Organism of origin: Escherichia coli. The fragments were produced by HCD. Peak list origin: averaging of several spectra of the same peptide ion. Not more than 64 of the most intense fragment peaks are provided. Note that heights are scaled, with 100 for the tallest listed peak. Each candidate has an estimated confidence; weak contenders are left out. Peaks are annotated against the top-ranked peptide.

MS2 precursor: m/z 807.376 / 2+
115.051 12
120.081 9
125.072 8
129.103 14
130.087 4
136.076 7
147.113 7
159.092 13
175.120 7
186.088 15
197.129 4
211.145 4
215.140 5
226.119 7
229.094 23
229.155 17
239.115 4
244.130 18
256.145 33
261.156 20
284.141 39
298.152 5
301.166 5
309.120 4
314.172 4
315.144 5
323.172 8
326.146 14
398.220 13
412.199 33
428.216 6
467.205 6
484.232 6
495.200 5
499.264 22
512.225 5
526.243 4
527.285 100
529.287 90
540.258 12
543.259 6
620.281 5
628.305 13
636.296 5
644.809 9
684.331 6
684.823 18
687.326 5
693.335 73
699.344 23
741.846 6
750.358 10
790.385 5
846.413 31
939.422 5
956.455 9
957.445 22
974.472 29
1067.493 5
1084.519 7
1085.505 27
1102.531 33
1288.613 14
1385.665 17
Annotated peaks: 147.113 is y(1), 261.156 is y(2), 398.220 is y(3), 499.264 is y(4), 628.305 is y(5), 699.344 is y(6), 846.413 is y(7), 974.472 is y(8), 1102.531 is y(9), 1288.613 is y(10), 644.809 is y(10)(2+), 1385.665 is y(11), 693.335 is y(11)(2+), 750.358 is y(12)(2+), 115.051 is b(1), 229.094 is b(2), 326.146 is b(3), 512.225 is b(4), 129.103 is y(1)-H2O, 130.087 is y(1)-NH3, 244.130 is y(2)-NH3, 956.455 is y(8)-H2O, 957.445 is y(8)-NH3, 1084.519 is y(9)-H2O, 1085.505 is y(9)-NH3, 543.259 is y(9)-NH3(2+), 636.296 is y(10)-NH3(2+), 684.331 is y(11)-H2O(2+), 684.823 is y(11)-NH3(2+), 741.846 is y(12)-NH3(2+), 309.120 is b(3)-NH3, 495.200 is b(4)-NH3, 298.152 is a(3), 484.232 is a(4), 239.115 is internal TH, 256.145 is internal PW-CO, 284.141 is internal PW, 315.144 is internal WQ, 412.199 is internal PWQ, 526.243 is internal NPWQ, 540.258 is internal PWQQ, 687.326 is internal PWQQF, 120.081 is immonium F, 159.092 is immonium W
Likeliest peptide: (+43.01)-ANPWQQFAETHNK
ID confidence: 99%
Modifications: carbamylation on the N-terminus; Formula: C71H100N22O22; Monoisotopic mass: 1612.7383 Da; Explained intensity: 69%; Backbone bonds with an ion: 12 of 12; Protein match: Small ribosomal subunit protein bS1 (rpsA, P0AG67); Protein positions: 351-363; Species: Escherichia coli; Residues the ladder does not order: none